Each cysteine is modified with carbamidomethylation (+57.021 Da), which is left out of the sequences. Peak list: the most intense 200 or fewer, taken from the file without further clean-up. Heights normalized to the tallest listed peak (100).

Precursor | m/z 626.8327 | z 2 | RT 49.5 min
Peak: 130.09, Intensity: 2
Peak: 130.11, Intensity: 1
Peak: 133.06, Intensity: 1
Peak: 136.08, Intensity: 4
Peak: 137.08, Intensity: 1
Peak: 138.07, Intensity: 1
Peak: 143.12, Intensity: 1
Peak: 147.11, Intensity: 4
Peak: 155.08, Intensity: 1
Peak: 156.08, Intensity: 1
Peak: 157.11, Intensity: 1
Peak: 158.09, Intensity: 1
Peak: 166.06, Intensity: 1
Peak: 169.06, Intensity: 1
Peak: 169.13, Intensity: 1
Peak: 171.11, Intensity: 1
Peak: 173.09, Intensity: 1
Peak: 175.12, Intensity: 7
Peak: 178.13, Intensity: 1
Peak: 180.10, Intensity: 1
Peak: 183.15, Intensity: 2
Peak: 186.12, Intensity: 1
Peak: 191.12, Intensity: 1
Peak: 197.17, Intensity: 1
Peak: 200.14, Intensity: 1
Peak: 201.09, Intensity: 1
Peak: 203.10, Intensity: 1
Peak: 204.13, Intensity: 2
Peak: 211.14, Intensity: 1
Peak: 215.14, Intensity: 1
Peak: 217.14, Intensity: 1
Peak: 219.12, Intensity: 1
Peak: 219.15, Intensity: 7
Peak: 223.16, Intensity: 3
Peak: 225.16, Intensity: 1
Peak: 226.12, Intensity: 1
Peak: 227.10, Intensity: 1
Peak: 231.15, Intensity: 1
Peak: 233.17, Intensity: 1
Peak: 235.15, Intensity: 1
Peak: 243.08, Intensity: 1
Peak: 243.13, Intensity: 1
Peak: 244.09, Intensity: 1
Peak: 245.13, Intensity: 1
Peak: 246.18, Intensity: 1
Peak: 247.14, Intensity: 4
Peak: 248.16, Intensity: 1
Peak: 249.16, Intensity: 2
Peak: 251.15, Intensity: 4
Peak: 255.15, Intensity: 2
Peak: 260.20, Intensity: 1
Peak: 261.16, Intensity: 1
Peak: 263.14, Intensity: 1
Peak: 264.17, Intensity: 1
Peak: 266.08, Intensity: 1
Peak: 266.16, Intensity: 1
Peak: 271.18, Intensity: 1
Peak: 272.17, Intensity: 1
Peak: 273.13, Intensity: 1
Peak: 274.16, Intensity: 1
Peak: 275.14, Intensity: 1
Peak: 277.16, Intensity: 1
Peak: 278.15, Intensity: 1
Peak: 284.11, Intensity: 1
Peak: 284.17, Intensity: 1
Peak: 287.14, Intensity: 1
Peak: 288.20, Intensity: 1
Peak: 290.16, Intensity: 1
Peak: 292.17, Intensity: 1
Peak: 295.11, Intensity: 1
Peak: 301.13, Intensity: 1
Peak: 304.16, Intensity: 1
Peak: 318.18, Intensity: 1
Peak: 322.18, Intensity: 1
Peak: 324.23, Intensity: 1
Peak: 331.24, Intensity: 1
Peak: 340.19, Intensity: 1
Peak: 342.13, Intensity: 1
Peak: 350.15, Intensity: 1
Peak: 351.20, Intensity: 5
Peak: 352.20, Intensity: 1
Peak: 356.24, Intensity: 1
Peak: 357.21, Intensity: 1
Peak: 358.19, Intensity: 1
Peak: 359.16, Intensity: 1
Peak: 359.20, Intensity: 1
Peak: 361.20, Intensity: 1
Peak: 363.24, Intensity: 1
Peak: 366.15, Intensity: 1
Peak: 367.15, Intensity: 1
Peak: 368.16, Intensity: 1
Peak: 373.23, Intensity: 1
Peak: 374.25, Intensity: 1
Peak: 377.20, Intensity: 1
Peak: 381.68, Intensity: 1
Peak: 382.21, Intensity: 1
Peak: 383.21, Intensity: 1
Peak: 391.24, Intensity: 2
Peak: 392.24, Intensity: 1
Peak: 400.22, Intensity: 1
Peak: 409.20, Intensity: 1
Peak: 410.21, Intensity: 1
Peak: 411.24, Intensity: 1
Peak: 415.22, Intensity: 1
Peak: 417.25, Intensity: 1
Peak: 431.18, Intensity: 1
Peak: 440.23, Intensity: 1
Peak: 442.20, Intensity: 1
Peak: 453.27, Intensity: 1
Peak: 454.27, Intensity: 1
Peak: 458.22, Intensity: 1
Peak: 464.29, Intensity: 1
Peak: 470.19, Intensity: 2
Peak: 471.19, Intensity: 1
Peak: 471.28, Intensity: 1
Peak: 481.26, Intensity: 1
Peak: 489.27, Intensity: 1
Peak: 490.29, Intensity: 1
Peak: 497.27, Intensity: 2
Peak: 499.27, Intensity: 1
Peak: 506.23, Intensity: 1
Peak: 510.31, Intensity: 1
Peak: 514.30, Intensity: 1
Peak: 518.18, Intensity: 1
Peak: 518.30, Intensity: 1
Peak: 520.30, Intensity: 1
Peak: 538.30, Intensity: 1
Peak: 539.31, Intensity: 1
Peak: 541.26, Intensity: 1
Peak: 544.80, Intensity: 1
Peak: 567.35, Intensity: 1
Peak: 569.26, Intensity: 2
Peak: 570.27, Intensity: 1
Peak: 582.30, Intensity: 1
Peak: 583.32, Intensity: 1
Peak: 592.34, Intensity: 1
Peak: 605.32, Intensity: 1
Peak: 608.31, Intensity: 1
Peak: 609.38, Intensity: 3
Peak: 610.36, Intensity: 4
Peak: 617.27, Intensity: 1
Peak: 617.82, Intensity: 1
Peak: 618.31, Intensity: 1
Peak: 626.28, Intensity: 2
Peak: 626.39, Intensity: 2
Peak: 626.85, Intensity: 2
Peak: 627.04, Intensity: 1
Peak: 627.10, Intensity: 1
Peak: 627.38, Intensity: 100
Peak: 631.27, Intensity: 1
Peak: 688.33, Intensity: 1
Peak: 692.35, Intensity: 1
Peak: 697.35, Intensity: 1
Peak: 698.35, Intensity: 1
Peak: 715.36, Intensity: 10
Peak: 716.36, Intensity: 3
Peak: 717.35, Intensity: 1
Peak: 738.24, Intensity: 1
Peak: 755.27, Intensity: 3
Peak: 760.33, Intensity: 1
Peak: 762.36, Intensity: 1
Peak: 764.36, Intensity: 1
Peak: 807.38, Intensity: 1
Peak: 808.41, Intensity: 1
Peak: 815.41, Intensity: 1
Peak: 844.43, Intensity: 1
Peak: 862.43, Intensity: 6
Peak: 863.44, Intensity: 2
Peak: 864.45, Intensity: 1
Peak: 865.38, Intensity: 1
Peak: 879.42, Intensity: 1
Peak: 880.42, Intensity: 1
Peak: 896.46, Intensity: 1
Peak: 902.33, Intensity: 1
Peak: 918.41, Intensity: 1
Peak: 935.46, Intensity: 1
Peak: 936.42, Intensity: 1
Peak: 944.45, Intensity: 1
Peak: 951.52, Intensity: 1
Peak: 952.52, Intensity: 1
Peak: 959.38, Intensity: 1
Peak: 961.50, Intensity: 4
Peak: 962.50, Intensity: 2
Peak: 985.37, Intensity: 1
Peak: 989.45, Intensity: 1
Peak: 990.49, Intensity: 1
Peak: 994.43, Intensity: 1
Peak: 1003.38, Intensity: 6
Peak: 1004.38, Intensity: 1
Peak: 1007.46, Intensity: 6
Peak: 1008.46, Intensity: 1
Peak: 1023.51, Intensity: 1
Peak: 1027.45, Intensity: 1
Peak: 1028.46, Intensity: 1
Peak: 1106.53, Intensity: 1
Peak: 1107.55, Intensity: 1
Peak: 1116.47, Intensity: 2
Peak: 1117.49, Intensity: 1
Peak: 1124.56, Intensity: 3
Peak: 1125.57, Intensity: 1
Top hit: KYVFPEDQVK
Match confidence: secure
Mods: none | Molecular formula: C59H89N13O17 | Calculated mass: 1251.6499 Da | Error: +0.7 ppm | Cleavages seen: 9 of 9 | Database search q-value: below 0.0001 | Observed mass: 1251.651 Da | Order taken from the database: none
Peaks accounted for:
m/z 130.09: y1-NH3
m/z 136.08: immonium Y
m/z 137.08: immonium Y iso1
m/z 147.11: y1
m/z 246.18: y2
m/z 264.17: a2
m/z 274.16: b2-H2O
m/z 275.14: b2-NH3
m/z 292.17: b2
m/z 318.18: b5^2
m/z 342.13: int(PED)
m/z 357.21: y3-NH3
m/z 358.19: y6^2
m/z 363.24: a3
m/z 373.23: b3-H2O
m/z 391.24: b3
m/z 392.24: b3 iso1
m/z 410.21: int(YVF)
m/z 470.19: int(PEDQ)
m/z 471.19: int(PEDQ) iso1
m/z 481.26: y8^2
m/z 489.27: y4
m/z 510.31: a4
m/z 520.30: b4-H2O
m/z 538.30: b4
m/z 539.31: b4 iso1
m/z 569.26: int(PEDQV)
m/z 617.82: parent-H2O^2
m/z 618.31: y5
m/z 697.35: y6-H2O
m/z 715.36: y6
m/z 844.43: y7-H2O
m/z 862.43: y7
m/z 863.44: y7 iso1
m/z 879.42: b7
m/z 880.42: b7 iso1
m/z 961.50: y8
m/z 962.50: y8 iso1
m/z 1124.56: y9
m/z 1125.57: y9 iso1
Looks chimeric with: FVAEDSDLETK, 2+, precursor 627.30. Ions: b2 247.14, y2 248.16, y3 377.20, y4 490.29, y5 605.32, y6 692.35, y7 807.38, y8 936.42, y9 1007.46, y10 1106.53

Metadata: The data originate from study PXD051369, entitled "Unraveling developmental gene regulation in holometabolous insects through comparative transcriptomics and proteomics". Taxon: Bombyx mori. Sample conditions: material: whole animal; time: pupa, day 3 post-pupation; stage: pupa. Cleavage enzyme: trypsin. Fragmentation: HCD; instrument: Orbitrap Exploris 480.